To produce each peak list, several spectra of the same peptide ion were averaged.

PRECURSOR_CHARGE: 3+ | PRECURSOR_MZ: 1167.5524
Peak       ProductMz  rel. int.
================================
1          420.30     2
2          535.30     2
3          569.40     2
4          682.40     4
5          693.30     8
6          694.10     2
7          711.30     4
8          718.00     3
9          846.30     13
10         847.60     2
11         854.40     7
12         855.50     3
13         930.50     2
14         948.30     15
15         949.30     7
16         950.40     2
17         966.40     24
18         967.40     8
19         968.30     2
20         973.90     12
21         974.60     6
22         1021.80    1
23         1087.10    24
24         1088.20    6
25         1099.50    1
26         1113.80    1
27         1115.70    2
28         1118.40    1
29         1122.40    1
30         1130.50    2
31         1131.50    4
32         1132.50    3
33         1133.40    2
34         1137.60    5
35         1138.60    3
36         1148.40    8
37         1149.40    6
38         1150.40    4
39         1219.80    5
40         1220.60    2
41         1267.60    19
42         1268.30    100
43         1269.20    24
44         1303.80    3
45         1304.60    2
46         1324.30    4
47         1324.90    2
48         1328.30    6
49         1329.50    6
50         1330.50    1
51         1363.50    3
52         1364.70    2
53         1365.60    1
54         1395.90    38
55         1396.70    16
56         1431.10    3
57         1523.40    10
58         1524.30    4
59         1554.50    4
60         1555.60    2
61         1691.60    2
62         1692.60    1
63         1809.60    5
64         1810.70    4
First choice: GATPEPSAPSAPPPAPEPSAPC[Carbamidomethyl]APEPWPAGEEPVR
P(correct): 0.90
Modified residues: carbamidomethylation on C22
Calculated mass: 3499.6354 Da
Explained intensity: 65%
Bond coverage: 13 of 34
Stretches of unproven order: G1-E5, P6-S7, P9-S10, P13-A15, P16-E17, P18-A20, P21-C22, P24-E25, P26-W27, P28-R35
Fragment assignments: 569.40 y10^2; 682.40 y12^2; 693.30 b8-18; 711.30 b8; 718.00 y13^2; 846.30 y15^2; 854.40 y8; 855.50 y8 isotope; 948.30 b11-18; 949.30 b11-18 isotope; 966.40 b11; 967.40 b11 isotope; 973.90 y18^2; 1087.10 y20^2; 1137.60 y10; 1138.60 y10 isotope; 1219.80 y23^2; 1268.30 y24^2; 1303.80 y25^2; 1324.30 b27^2; 1395.90 y27^2; 1431.10 y28^2; 1523.40 y30^2; 1554.50 b17; 1555.60 b17 isotope

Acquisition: Source organism: Rattus norvegicus. The technique used to fragment the peptides was CID. Low-resolution MS/MS; allow 0.5 m/z on fragment masses.